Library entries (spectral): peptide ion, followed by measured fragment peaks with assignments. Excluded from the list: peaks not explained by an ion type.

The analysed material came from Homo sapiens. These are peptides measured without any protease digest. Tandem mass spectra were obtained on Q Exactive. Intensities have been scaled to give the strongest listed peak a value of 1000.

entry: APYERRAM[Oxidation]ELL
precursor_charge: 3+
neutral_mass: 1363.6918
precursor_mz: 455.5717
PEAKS
132.102 → 110 [y_1]
141.102 → 39 [a_2]
169.097 → 29 [b_2]
773.404 → 16 [b_6]
904.502 → 14 [y_7]
927.479 → 16 [b_8-CH4SO]
991.479 → 32 [b_8]
1056.521 → 298 [b_9-CH4SO]
1092.523 → 458 [a_9]
1120.520 → 1000 [b_9]
1132.609 → 106 [y_9-CH4SO]
1169.605 → 135 [b_10-CH4SO]
1196.609 → 189 [y_9]
1205.610 → 259 [a_10]
1229.661 → 279 [y_10-CH4SO]
1233.601 → 249 [b_10]
1275.648 → 25 [y_10-H2O]
1293.659 → 294 [y_10]
Match confidence: 0.99

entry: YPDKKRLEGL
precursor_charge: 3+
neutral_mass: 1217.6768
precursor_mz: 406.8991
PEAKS
132.102 → 35 [y_1]
136.076 → 317 [imm Y]
189.123 → 15 [y_2]
213.087 → 23 [PD internal]
376.153 → 11 [b_3]
413.760 → 15 [y_7-NH3++]
535.786 → 18 [b_9-NH3++]
587.352 → 24 [y_5]
715.445 → 53 [y_6]
843.539 → 183 [y_7]
958.566 → 149 [y_8]
1037.613 → 95 [y_9-H2O]
1055.620 → 1000 [y_9]
1087.591 → 33 [b_9]
Match confidence: 0.99

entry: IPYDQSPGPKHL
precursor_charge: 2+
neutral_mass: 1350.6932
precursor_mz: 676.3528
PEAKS
136.075 → 22 [imm Y]
183.149 → 44 [a_2]
211.144 → 53 [b_2]
226.155 → 25 [PK internal]
233.129 → 45 [PY-CO internal]
251.150 → 13 [y_2-H2O]
261.122 → 26 [PY internal]
269.161 → 131 [y_2]
374.208 → 13 [b_3]
376.150 → 42 [PYD internal]
380.230 → 53 [y_3-NH3]
489.235 → 29 [b_4]
489.747 → 17 [y_9++]
504.210 → 45 [PYDQ internal]
551.327 → 25 [y_5]
571.287 → 39 [y_10++]
591.241 → 35 [PYDQS internal]
601.802 → 24 [b_11-H2O++]
617.292 → 17 [b_5]
648.382 → 226 [y_6]
667.350 → 19 [parent-H2O++]
667.847 → 34 [parent-NH3++]
686.315 → 14 [b_6-H2O]
704.325 → 23 [b_6]
735.414 → 63 [y_7]
846.452 → 38 [y_8-NH3]
978.494 → 176 [y_9]
1083.544 → 61 [b_10]
1141.565 → 162 [y_10]
1220.607 → 135 [b_11]
1238.610 → 1000 [y_11]
1351.705 → 567 [parent]
Match confidence: 0.99

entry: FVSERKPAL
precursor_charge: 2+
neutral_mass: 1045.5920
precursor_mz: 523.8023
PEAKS
219.149 → 402 [a_2]
247.145 → 80 [b_2]
300.192 → 48 [y_3]
584.386 → 44 [y_5]
713.429 → 35 [y_6]
747.412 → 154 [b_6]
782.451 → 40 [y_7-H2O]
783.442 → 44 [y_7-NH3]
800.460 → 1000 [y_7]
844.468 → 37 [b_7]
899.532 → 252 [y_8]
Match confidence: 0.99